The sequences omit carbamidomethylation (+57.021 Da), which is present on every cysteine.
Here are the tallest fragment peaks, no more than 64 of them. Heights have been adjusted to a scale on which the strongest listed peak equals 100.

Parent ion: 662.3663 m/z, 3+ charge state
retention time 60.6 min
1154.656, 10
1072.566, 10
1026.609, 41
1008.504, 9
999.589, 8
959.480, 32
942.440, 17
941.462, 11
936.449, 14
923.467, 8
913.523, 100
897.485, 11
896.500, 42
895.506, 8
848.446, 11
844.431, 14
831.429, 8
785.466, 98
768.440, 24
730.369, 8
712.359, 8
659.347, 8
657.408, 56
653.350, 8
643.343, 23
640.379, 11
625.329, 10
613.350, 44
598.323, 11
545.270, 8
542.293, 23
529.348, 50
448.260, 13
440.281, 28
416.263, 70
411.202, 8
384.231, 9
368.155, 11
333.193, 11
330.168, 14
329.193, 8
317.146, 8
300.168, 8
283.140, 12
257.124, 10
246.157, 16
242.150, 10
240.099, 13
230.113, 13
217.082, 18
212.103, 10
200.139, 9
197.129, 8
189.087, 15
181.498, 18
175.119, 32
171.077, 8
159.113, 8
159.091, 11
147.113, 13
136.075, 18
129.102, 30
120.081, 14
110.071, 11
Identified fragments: 175.119: y1+ +R, 246.157: y2+ +A, 416.263: y4+ +GL, 529.348: y5+ +L, 657.408: y6+ +Q, 785.466: y7+ +Q, 913.523: y8+ +Q, 1026.609: y9+ +I, 1154.656: y10+ +Q, 300.168: b3+ +GNK, 542.293: b5+ +EL, 643.343: b6+ +T, 730.369: b7+ +S, 831.429: b8+ +T, 959.480: b9+ +Q, 1072.566: b10+ +I, 640.379: y6-NH3+, 768.440: y7-NH3+, 896.500: y8-NH3+, 283.140: b3-NH3+, 411.202: b4-H2O+, 625.329: b6-H2O+, 712.359: b7-H2O+, 941.462: b9-H2O+, 897.485: b17-NH3++, 171.077: int(TS-H2O), 189.087: int(TS), 212.103: int(TQ-H2O), 230.113: int(TQ), 242.150: int(QI), 257.124: int(QQ), 317.146: int(STQ)
Best match: GNKELTSTQIQQQLGLAR, probability 99%
PTMs: none
Molecular formula: C83H145N27O29
Precursor mass error: +3.5 ppm
Share of listed intensity explained: 65%
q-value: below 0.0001
From protein: Protein transport protein SEC23 (TGME49_291680, A0A125YTJ1)
Location: 200-217
Organism: Toxoplasma gondii
Observed mass: 1984.077 Da
Order taken from the database: G1-K3, E4-L5, G15-L16

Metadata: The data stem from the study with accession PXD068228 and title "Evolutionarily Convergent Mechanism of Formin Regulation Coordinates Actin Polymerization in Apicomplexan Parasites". Taxon: Toxoplasma gondii ME49. The digestion used trypsin. Instrument used: Orbitrap Eclipse.